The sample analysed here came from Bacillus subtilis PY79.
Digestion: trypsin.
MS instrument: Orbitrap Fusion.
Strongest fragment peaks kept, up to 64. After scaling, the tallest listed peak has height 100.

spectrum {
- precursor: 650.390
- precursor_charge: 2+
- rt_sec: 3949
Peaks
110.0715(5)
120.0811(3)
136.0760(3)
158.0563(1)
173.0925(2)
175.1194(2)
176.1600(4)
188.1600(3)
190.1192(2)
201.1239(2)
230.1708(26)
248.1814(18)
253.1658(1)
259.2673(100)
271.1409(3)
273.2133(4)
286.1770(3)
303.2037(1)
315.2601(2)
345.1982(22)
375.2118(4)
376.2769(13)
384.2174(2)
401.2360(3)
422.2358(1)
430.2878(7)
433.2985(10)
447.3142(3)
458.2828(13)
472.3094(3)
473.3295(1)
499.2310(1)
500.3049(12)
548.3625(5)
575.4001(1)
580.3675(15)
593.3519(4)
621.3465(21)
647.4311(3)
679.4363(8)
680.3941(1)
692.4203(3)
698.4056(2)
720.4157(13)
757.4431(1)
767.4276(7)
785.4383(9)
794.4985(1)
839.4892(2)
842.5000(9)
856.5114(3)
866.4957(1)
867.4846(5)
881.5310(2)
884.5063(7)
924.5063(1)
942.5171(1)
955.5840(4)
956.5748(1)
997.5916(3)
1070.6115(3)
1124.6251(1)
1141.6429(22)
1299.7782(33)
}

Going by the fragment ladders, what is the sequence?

The precursor has m/z 650.390 and charge 2+, which gives a neutral mass of 1298.765 Da.

y ions, from the C-terminus, starting at water plus a proton (19.018):
y1 376.2769: +357.2591 = K(+229.16)
y2 433.2985: +57.0216 = G
y3 580.3675: +147.0690 = F
y4 679.4363: +99.0688 = V
y5 842.5000: +163.0637 = Y
y6 955.5840: +113.0840 = L/I
Subtract the last y ion from the whole peptide (MH+): 344.19 = D with the terminal +229.16

b ions read from the N-terminal end; the starting point is a proton (1.007):
b1 345.1982: +344.1909 = D with the terminal +229.16
b2 458.2828: +113.0846 = L/I
b3 621.3465: +163.0637 = Y
b4 720.4157: +99.0692 = V
b5 867.4846: +147.0689 = F
b6 924.5063: +57.0217 = G
From the last b ion to the whole peptide (MH+ - H2O): 357.26 = K(+229.16)

Spectrum assigned to [+229.1629]-DIYVFGK[+229.1629] (calc. 1298.764 Da). Telling L from I takes more than these masses.

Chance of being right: 99%
Ion assignments:
120.08	immonium F
136.08	immonium Y
230.17	tag ion
345.20	b1
376.28	y1
430.29	a2
433.30	y2
458.28	b2
580.37	y3
593.35	a3
621.35	b3
679.44	y4
692.42	a4
720.42	b4
839.49	a5
842.50	y5
867.48	b5
924.51	b6
955.58	y6
1299.78	prec